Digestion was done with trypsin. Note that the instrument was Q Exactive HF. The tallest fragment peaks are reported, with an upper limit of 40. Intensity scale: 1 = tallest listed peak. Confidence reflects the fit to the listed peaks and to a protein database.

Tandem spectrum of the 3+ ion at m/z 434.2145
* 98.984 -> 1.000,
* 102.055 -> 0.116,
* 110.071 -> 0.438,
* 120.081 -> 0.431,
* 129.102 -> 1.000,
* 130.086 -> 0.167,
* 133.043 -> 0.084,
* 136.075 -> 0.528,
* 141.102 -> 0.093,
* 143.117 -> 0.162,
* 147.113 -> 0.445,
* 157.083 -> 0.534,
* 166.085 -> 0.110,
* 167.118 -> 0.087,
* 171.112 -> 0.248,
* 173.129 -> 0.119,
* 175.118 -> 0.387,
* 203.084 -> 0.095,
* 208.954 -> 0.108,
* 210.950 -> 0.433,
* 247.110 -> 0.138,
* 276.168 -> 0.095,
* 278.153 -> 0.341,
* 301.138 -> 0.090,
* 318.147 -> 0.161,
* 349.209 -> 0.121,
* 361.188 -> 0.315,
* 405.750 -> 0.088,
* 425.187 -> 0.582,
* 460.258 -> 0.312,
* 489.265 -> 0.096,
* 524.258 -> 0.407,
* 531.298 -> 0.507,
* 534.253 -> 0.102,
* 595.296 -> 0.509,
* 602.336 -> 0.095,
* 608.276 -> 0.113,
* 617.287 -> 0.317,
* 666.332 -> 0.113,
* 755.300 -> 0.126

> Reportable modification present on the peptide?
The answer is yes: oxidation on M9.

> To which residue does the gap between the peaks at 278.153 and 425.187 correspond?
The separation is 147.034, consistent with methionine (M) with oxidation at residue mass 147.035.

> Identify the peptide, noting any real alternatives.
KFEETAAVM[+15.9949]MK
Conf.: strong, 95%
Could also be: KFEETAAVMM[+15.9949]K, very weak, 5%
The peaks do not settle the modification site.

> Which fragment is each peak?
[(102.06, "imm. E"), (120.08, "imm. F"), (129.10, "y1-H2O"), (130.09, "y1-NH3"), (147.11, "y1"), (276.17, "b2"), (278.15, "y2"), (318.15, "int. AVM[+15.9949]"), (361.19, "y3-CH4SO"), (425.19, "y3"), (460.26, "y4-CH4SO"), (524.26, "y4"), (531.30, "y5-CH4SO"), (534.25, "b4"), (595.30, "y5"), (602.34, "y6-CH4SO"), (617.29, "b5-H2O"), (666.33, "y6")]

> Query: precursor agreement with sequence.
The computed m/z is 434.2140; the error is therefore +1.1 ppm.